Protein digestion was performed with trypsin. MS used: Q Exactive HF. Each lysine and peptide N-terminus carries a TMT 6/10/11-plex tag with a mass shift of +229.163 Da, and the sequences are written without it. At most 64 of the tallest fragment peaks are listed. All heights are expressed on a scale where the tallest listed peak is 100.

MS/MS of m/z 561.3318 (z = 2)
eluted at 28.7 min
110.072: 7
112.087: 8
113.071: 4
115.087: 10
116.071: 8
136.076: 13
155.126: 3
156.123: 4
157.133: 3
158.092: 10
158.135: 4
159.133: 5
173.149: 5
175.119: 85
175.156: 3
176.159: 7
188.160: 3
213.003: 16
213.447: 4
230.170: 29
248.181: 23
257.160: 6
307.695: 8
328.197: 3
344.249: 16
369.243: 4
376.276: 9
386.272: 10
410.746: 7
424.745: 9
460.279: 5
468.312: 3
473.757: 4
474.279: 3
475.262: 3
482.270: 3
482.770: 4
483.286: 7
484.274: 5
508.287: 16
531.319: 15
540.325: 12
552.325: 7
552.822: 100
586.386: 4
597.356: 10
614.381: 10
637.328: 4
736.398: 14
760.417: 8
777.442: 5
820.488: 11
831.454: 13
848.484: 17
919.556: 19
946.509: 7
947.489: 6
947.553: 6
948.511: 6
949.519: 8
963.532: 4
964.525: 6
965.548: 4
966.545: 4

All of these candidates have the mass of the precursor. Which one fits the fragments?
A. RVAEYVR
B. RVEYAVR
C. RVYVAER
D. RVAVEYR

Select B (RVEYAVR). The matched b and y ions number 8 for A, 11 for B, 6 for C and 6 for D.

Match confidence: very strong
Annotated peaks: p-17(2+) = 552.822; y1 = 175.119; tag ion = 230.170; a6 = 919.556; b5 = 848.484; y4 = 508.287; y6 = 736.398; b5-17 = 831.454; imm(Y) = 136.076; a5 = 820.488; b3-17 = 597.356; b1 = 386.272; y1-17 = 158.092; b3 = 614.381; b5(2+) = 424.745; imm(R-17) = 112.087; b4-17 = 760.417; p-18(2+) = 552.325; y2-17 = 257.160; b6 = 947.553; b4 = 777.442; y5 = 637.328; a3 = 586.386; b6(2+) = 474.279; y3-17 = 328.197; b2-17 = 468.312